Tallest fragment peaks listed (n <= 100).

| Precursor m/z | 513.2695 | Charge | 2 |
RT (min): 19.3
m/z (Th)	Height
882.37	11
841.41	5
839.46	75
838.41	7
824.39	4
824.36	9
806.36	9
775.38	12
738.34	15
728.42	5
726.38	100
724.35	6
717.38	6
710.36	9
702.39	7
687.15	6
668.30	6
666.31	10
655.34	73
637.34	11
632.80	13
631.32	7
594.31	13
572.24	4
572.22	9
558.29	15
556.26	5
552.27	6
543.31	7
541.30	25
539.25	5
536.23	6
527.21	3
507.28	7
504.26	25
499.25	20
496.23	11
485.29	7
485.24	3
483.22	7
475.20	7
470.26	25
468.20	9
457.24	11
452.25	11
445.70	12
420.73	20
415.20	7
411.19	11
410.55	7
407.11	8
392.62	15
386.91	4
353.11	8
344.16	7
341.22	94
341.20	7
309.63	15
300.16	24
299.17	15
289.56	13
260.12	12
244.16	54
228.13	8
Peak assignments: 244.16 is y(2); 299.17 is int(LAN); 300.16 is b(3); 341.22 is y(3); 452.25 is y(4)-H2O; 468.20 is b(5)-NH3; 470.26 is y(4); 485.24 is b(5); 504.26 is precursor-H2O^2; 539.25 is b(6)-NH3; 541.30 is y(5); 655.34 is y(6); 726.38 is y(7); 839.46 is y(8)
Rank 1: GELANAEPPK
Posterior probability: 99%
Runners-up: none found
Modifications: none; Elemental formula: C44H72N12O16; Mass error: +5.4 ppm; Share of listed intensity explained: 55%; Backbone bonds with an ion: 7 of 9; Organism: Caulobacter vibrioides; Stretches of unproven order: G1-E2, P9-K10

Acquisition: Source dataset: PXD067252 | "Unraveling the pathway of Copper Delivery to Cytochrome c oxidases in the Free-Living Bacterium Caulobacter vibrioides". Organism of origin: Caulobacter vibrioides NA1000. Proteolysis: trypsin. Measurements were performed with timsTOF Pro as the instrument.